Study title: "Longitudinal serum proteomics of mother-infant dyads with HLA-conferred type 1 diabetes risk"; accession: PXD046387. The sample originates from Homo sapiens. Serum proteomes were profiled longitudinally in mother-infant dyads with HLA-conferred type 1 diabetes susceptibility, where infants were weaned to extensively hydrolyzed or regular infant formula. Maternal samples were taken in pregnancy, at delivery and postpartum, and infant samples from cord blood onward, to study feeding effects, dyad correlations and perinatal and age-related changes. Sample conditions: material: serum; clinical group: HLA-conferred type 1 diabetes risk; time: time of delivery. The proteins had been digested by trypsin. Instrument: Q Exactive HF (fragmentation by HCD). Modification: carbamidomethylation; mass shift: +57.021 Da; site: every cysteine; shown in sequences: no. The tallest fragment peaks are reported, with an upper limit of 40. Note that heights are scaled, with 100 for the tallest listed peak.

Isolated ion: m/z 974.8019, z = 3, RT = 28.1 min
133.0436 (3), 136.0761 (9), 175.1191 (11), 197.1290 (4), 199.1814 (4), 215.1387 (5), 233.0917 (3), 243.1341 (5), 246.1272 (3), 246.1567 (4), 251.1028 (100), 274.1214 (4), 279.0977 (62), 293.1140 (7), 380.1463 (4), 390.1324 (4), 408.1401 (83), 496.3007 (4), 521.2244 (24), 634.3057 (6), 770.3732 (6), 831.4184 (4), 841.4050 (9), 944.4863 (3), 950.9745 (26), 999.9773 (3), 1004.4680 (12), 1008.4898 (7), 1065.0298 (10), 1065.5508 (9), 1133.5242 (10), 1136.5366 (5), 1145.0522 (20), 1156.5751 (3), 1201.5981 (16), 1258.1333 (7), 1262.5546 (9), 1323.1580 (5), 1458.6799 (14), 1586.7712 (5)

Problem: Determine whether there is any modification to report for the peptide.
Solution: No.

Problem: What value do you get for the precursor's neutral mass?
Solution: With 1.00728 as the proton mass, (m/z − 1.00728) × 3 = 2921.384 Da.

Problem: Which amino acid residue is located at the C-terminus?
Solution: Arginine (R)

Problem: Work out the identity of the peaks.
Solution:
175.12: y_1 +R
246.16: y_2 +A
496.30: y_4 +HL
770.37: y_6 +NC
841.41: y_7 +A
1004.47: y_8 +Y
1133.52: y_9 +E
1262.55: y_10 +E
1458.68: y_12 +PV
1586.77: y_13 +K
950.97: y_16^2 +GTR
1008.49: y_17^2 +D
1065.03: y_18^2 +L
1145.05: y_19^2 +C
1201.60: y_20^2 +L
1258.13: y_21^2 +L
279.10: b_2 +DY
408.14: b_3 +E
521.22: b_4 +L
634.31: b_5 +L
999.98: y_17-17^2
1136.54: y_19-17^2
390.13: b_3-18
251.10: a_2
380.15: a_3
197.13: int. PV
215.14: int. EL-28
243.13: int. EL
246.13: int. LC-28
274.12: int. LC
293.11: int. YE
133.04: immonium C(cam)
136.08: immonium Y

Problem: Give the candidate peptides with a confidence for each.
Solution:
* DYELLCLDGTRKPVEEYANCHLAR (confidence 99%)

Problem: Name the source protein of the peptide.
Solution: Serotransferrin (TF, P02787), residues 577 to 600.

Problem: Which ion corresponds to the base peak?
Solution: At m/z 251.1028: a_2, corresponding to the first 2 residues (DY), charge 1+, minus CO.

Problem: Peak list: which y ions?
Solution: y1, y2, y4, y6, y7, y8, y9, y10, y12, y13, y16, y17, y18, y19, y20 and y21.